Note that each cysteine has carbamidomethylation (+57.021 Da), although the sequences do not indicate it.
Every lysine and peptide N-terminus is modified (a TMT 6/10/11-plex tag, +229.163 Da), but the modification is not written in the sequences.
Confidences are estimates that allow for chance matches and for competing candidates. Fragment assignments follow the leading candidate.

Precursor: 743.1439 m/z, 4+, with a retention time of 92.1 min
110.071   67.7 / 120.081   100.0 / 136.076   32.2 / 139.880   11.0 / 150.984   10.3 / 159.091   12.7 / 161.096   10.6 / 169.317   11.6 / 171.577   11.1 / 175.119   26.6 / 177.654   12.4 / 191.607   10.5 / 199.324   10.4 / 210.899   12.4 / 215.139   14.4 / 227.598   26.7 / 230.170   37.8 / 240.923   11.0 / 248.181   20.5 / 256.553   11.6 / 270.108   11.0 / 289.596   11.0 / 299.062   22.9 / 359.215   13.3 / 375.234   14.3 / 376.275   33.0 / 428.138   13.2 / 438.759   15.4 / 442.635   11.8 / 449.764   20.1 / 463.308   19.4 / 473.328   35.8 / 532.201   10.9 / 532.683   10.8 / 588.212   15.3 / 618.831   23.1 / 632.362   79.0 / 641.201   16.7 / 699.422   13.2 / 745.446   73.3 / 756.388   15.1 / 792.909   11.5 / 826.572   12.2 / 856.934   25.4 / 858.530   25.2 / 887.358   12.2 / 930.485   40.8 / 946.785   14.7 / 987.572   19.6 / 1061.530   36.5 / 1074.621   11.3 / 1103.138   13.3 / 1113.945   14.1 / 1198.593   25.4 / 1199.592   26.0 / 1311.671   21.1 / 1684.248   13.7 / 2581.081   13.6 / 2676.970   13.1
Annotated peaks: 175.119 y1, 375.234 y3, 930.485 y8, 1061.530 y9, 1198.593 y10, 1311.671 y11, 632.362 b4, 745.446 b5, 858.530 b6, 987.572 b7, 473.328 a3, 110.071 Imm-H, 230.170 cleaved tag, 1199.592 y10 13C
Best candidate: ITGMLLEIDNSELLHMLESPESLR [0.90]
Formula: C126[13C]4H218N31[15N]O42S2; Theoretical neutral mass: 2968.5452 Da; Precursor mass error: +0.4 ppm; Explained intensity: 41%; Bonds covered: 10 of 23; Measured neutral mass: 2968.546 Da; Residues whose order the peaks leave open: I1-M4, I8-L13, L17-E21, S22-L23

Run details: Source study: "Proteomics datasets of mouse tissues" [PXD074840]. Sampled organism(s): Mus musculus. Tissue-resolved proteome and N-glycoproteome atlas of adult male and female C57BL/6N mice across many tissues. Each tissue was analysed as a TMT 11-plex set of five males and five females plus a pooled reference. enzyme=trypsin. Data were collected with HCD fragmentation on Orbitrap Exploris 240.